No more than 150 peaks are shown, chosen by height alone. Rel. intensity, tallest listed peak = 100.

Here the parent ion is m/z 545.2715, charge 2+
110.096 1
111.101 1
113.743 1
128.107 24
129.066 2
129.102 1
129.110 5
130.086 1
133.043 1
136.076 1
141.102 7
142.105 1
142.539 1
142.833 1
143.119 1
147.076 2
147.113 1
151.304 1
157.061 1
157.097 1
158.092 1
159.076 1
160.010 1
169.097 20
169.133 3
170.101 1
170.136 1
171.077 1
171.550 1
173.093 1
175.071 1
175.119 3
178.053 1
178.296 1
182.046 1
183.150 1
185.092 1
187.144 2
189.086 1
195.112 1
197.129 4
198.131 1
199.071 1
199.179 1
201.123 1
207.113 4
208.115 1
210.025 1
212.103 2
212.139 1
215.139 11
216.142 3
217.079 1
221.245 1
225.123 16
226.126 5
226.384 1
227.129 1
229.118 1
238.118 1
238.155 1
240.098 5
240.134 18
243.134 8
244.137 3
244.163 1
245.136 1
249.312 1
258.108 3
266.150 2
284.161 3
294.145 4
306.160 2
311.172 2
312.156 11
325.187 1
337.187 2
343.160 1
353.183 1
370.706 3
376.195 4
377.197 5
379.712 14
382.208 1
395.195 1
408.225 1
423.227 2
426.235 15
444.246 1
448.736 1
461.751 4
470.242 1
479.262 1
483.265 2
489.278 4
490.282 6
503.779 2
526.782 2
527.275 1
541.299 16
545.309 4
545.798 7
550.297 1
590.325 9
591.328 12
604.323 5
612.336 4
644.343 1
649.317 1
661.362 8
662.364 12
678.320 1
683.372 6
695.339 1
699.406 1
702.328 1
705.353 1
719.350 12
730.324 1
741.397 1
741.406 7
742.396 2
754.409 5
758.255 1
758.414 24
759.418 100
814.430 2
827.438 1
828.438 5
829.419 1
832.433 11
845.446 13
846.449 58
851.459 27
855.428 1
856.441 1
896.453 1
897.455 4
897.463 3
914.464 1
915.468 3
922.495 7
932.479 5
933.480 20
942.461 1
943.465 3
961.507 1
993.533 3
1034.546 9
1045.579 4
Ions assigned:
158.092 y1-NH3
175.119 y1
240.098 b2-H2O
258.108 b2
306.160 y2
353.183 b3-H2O
377.197 y3
490.282 y4
604.323 y5
695.339 b6-H2O
702.328 y6-NH3
719.350 y6
814.430 y7-H2O
832.433 y7
943.465 y8-NH3
Hits:
- EQIDNLAMR: very likely
Modified residues: none
Formula: C44H76N14O16S
Error: +0.0 ppm
Matched intensity: 9%
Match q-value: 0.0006
Protein: E3 ubiquitin-protein ligase RLIM (Rlim, Q9WTV7)
Taxon: Mus musculus

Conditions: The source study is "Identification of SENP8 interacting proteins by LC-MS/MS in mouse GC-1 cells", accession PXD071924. The sample material stems from Mus musculus. Experimental condition: strain: GC-1 spermatogonial cell line; material: cell lysate; extract: anti-Flag immunoprecipitation, in-gel digest. Protease used: trypsin. Spectra from Orbitrap Fusion Lumos. Fragment m/z values are singly charged equivalents where a charge could be assigned, and as recorded otherwise.